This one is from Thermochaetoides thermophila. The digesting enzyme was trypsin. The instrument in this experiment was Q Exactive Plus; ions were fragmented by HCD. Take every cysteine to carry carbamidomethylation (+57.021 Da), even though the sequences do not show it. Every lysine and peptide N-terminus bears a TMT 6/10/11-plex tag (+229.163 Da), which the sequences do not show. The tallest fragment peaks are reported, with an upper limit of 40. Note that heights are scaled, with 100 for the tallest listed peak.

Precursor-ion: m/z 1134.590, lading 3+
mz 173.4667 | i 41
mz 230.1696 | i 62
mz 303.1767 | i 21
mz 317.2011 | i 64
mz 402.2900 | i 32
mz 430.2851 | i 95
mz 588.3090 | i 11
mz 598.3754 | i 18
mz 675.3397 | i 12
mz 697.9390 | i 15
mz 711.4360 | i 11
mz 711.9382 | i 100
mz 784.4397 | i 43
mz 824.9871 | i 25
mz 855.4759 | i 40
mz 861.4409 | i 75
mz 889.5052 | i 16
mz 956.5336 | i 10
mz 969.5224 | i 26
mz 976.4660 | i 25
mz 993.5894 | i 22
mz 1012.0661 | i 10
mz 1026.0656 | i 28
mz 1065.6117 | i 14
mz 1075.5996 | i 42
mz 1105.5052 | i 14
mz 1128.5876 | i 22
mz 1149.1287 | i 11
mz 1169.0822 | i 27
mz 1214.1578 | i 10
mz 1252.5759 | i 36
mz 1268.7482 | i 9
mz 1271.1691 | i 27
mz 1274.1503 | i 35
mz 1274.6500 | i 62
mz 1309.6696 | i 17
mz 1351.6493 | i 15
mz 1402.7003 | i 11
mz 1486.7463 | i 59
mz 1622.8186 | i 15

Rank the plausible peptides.
- SLPAGEAPIKPEECLVFEDSVSGVEAGR (very strong, 99%)

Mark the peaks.
230.1696 tag ion, 303.1767 y3, 317.2011 b1, 402.2900 a2, 430.2851 b2, 588.3090 y6, 598.3754 b4, 675.3397 y7, 711.9382 b10^2, 784.4397 b6, 824.9871 b12^2, 855.4759 b7, 861.4409 y9, 889.5052 b13^2, 969.5224 b14^2, 976.4660 y10, 1026.0656 b15^2, 1065.6117 b9, 1075.5996 b16^2, 1105.5052 y11, 1128.5876 precursor-18^3, 1149.1287 b17^2, 1169.0822 y19^2, 1252.5759 y12, 1271.1691 b19^2, 1274.1503 y21^2, 1274.6500 y21^2 M+1, 1309.6696 y22^2, 1351.6493 y13, 1402.7003 y24^2, 1486.7463 y26^2